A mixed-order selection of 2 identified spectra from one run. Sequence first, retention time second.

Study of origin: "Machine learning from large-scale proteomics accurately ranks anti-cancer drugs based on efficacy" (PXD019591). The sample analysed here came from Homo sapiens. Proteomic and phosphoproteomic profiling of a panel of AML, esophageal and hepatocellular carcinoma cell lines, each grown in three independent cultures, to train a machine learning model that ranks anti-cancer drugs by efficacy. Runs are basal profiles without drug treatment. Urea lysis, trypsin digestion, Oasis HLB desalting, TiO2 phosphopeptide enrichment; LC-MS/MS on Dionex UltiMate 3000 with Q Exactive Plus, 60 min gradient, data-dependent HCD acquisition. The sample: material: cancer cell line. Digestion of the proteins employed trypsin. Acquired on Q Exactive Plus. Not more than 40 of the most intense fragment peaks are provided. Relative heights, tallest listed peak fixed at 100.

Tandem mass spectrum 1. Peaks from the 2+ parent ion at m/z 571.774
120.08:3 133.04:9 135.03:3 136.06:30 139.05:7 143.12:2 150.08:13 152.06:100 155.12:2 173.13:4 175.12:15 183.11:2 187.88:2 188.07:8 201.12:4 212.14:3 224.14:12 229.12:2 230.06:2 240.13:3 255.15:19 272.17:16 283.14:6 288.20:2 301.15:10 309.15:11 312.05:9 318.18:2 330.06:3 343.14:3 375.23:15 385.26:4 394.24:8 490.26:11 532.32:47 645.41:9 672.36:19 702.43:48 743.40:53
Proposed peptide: C(cam)S(ph)LGIFLPR
Probability: 0.99
Marked peaks:
702.43 y6+
532.32 y4+
255.15 y2-NH3+
272.17 y2+
175.12 y1+
133.04 a1+
645.41 y5+
385.26 y3+
343.14 b3-H3PO4+
120.08 F immonium
318.18 int(GIF)
230.06 b2-H3PO4+
Eluted at 65.3 min

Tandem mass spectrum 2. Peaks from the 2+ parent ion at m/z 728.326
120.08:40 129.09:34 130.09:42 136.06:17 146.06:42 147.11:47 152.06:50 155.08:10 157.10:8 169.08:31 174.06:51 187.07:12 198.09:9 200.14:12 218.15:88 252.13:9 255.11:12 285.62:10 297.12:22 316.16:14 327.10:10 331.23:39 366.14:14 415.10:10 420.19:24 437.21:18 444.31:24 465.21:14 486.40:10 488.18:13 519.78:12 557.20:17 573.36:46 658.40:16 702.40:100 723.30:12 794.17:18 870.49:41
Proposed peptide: (ac)-MEGQS(ph)VEELLAK
Probability: 0.99
Marked peaks:
702.40 y6+
218.15 y2+
174.06 b1+
147.11 y1+
573.36 y5+
146.06 a1+
130.09 y1-NH3+
870.49 y8-H3PO4+
331.23 y3+
444.31 y4+
557.20 b5-H3PO4+
488.18 b4+
200.14 y2-H2O+
187.07 int(EG)
Eluted at 70.7 min